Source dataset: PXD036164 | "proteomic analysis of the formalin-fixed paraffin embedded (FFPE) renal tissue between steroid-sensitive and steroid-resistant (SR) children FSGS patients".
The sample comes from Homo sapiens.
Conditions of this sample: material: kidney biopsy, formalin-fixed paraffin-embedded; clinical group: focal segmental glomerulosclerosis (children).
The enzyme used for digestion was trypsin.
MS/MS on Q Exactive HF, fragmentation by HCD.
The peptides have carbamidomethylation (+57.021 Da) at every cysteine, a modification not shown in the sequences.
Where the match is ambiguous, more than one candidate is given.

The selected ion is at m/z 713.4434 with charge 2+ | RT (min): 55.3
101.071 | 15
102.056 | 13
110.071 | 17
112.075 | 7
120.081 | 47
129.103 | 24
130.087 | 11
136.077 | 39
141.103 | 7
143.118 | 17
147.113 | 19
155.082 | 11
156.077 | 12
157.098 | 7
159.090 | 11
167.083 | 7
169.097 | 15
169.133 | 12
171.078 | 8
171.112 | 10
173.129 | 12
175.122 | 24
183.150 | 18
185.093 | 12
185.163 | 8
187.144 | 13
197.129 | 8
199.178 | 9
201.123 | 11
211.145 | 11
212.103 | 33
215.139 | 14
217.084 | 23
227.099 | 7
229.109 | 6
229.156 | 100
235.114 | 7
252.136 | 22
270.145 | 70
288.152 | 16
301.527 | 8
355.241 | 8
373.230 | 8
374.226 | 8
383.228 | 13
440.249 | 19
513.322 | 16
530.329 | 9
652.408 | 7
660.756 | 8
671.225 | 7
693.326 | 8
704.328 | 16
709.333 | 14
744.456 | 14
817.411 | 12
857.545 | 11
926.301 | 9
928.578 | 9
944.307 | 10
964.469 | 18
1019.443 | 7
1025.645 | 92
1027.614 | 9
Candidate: VSTLPAITLK(+27.99)LGGK
How sure: 0.85
Modified residues: formylation on K10 | Formula: C65H116N16O19 | Calculated mass: 1424.8603 Da | Bonds covered: 7 of 13 | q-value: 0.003 | Protein: Cathepsin D (CTSD, P07339) | Residues: 332-345 | Precursor neutral mass: 1424.872 Da | Order not fixed by the main ion series: V1-T3, T8-L9, K10-G13
Peaks accounted for:
101.071 | 15 (unassigned)
102.056 | 13 (unassigned)
110.071 | 17 (unassigned)
112.075 | 7 (unassigned)
120.081 | 47 (unassigned)
129.103 | 24 (y(1)-H2O)
130.087 | 11 (y(1)-NH3)
136.077 | 39 (unassigned)
141.103 | 7 (unassigned)
143.118 | 17 (unassigned)
147.113 | 19 (y(1))
155.082 | 11 (unassigned)
156.077 | 12 (unassigned)
157.098 | 7 (unassigned)
159.090 | 11 (unassigned)
167.083 | 7 (unassigned)
169.097 | 15 (b(2)-H2O)
169.133 | 12 (unassigned)
171.078 | 8 (unassigned)
171.112 | 10 (unassigned)
173.129 | 12 (unassigned)
175.122 | 24 (unassigned)
183.150 | 18 (unassigned)
185.093 | 12 (unassigned)
185.163 | 8 (unassigned)
187.144 | 13 (unassigned)
197.129 | 8 (unassigned)
199.178 | 9 (unassigned)
201.123 | 11 (unassigned)
211.145 | 11 (unassigned)
212.103 | 33 (unassigned)
215.139 | 14 (unassigned)
217.084 | 23 (unassigned)
227.099 | 7 (unassigned)
229.109 | 6 (unassigned)
229.156 | 100 (unassigned)
235.114 | 7 (unassigned)
252.136 | 22 (unassigned)
270.145 | 70 (b(3)-H2O)
288.152 | 16 (b(3))
301.527 | 8 (unassigned)
355.241 | 8 (unassigned)
373.230 | 8 (unassigned)
374.226 | 8 (unassigned)
383.228 | 13 (b(4)-H2O)
440.249 | 19 (unassigned)
513.322 | 16 (y(10)++)
530.329 | 9 (y(5))
652.408 | 7 (unassigned)
660.756 | 8 (unassigned)
671.225 | 7 (unassigned)
693.326 | 8 (unassigned)
704.328 | 16 (unassigned)
709.333 | 14 (unassigned)
744.456 | 14 (y(7))
817.411 | 12 (unassigned)
857.545 | 11 (y(8))
926.301 | 9 (unassigned)
928.578 | 9 (y(9))
944.307 | 10 (unassigned)
964.469 | 18 (unassigned)
1019.443 | 7 (unassigned)
1025.645 | 92 (y(10))
1027.614 | 9 (unassigned)